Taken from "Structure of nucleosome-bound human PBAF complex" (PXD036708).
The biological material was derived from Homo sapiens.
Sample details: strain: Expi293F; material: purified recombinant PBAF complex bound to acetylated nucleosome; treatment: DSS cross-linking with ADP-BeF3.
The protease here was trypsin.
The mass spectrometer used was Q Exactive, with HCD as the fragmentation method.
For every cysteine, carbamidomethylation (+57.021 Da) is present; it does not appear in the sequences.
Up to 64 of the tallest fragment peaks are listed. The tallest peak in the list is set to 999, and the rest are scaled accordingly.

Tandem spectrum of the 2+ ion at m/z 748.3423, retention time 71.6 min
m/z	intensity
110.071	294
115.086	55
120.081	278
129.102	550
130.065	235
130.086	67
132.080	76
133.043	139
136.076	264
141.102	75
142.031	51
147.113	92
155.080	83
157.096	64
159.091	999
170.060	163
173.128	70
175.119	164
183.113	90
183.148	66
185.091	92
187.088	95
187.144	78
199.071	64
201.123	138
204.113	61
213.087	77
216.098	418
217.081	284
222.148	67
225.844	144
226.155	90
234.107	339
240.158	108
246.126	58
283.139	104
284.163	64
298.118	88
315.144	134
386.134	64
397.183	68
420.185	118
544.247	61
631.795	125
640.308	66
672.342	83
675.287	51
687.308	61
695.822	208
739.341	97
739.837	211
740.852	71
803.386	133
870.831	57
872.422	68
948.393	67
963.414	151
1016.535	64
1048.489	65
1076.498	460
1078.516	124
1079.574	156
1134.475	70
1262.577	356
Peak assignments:
mz,ion
234.107,y2
420.185,y3
226.155,b2
672.342,b6
803.386,b7
963.414,b8
1076.498,b9
1262.577,b10
631.795,b10^2+
695.822,b11^2+
216.098,y2-18
217.081,y2-17
675.287,y5-18
687.308,b11-17^2+
739.341,precursor-18^2+
155.080,internal PG
283.139,internal PGQ
315.144,internal WQ
397.183,internal PGQN
544.247,internal PGQNF
120.081,immonium F
133.043,immonium C(cam)
159.091,immonium W
Assignment: KPGQNFMCLWQS
Confidence in the match: 0.99
Calculated mass: 1494.6748 Da
Precursor mass error: -3.2 ppm
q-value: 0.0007
Cleavage: one end was not made by the enzyme